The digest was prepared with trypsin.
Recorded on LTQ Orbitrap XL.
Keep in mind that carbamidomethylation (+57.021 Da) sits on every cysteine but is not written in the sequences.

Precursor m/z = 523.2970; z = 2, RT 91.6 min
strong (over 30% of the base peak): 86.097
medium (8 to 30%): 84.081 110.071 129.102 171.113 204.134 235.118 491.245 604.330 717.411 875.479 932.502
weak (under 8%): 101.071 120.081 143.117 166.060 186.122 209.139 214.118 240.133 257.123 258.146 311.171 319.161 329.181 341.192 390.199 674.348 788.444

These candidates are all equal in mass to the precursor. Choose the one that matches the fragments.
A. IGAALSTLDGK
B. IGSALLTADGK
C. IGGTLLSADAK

B fits best. The counts of b and y ions that match are 5 for A, 12 for B and 7 for C.

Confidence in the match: very high
Annotated peaks:
* 84.081 = Imm-K-NH3
* 86.097 = Imm-L/I
* 129.102 = y1-H2O
* 143.117 = a2
* 171.113 = b2
* 186.122 = y2-H2O
* 204.134 = y2
* 240.133 = b3-H2O
* 258.146 = b3
* 311.171 = b4-H2O
* 319.161 = y3
* 329.181 = b4
* 390.199 = y4
* 491.245 = y5
* 604.330 = y6
* 717.411 = y7
* 788.444 = y8
* 875.479 = y9
* 932.502 = y10